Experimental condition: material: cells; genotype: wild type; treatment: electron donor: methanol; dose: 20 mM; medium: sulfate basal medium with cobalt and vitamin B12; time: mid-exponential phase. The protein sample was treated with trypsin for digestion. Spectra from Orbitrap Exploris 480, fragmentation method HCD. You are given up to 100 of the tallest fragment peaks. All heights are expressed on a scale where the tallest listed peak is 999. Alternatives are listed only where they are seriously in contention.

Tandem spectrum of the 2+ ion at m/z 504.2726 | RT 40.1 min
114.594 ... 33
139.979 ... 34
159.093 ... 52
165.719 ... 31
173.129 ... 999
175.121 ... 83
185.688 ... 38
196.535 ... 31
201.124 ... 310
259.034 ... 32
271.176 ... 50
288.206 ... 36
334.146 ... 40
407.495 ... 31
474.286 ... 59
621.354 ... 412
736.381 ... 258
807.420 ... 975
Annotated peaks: 159.093 -> imm(W) | 173.129 -> a2 | 175.121 -> y1 | 201.124 -> b2 | 271.176 -> y2-NH3 | 288.206 -> y2 | 474.286 -> y3 | 621.354 -> y4 | 736.381 -> y5 | 807.420 -> y6
Putative peptide: SLADFWIR (prob. 99%)
PTMs: none; Formula: C48H70N12O12; Source protein: Uncharacterized protein (C3Y92_13890, A0A4P6HM17); Residues: 107-114; Order not fixed by the main ion series: S1-L2